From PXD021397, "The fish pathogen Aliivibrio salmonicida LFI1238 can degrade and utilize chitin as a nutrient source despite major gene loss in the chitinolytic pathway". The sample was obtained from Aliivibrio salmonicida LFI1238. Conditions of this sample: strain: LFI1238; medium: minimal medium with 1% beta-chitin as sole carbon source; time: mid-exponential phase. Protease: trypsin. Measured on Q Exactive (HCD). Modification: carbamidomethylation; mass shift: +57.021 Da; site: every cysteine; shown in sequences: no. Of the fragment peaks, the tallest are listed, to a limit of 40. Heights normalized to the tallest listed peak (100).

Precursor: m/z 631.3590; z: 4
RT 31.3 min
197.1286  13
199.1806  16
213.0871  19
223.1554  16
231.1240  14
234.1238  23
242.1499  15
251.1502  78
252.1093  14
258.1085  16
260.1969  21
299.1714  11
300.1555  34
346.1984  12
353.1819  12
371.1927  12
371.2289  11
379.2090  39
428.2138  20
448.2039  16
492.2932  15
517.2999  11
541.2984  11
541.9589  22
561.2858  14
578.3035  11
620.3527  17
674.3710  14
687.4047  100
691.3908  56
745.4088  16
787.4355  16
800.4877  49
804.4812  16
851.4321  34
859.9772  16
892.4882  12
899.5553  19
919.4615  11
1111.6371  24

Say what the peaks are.
y(2) 260.1969
y(4) 517.2999
y(6) 687.4047
y(7) 800.4877
y(8) 899.5553
y(10) 1111.6371
y(15)^2 859.9772
b(2) 251.1502
b(3) 379.2090
b(4) 492.2932
b(5) 620.3527
b(6) 691.3908
b(6)^2 346.1984
b(7) 804.4812
b(14)^3 541.9589
y(3)-H2O 371.2289
a(2) 223.1554
internal-PD 213.0871
internal-QL 242.1499
internal-HN 252.1093
internal-QE 258.1085
internal-GLQ 299.1714
internal-LQE-H2O 353.1819
internal-LQE 371.1927
internal-GLQE 428.2138

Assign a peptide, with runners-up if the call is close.
LHQLQAIIDKHNPDVIGLQEIK
Chance of being right: 0.99
Next best: none

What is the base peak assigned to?
The ion y(6) gives the peak at m/z 687.4047; it corresponds to the last 6 residues (GLQEIK), charge 1+.

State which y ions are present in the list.
y2, y4, y6, y7, y8, y10 and y15.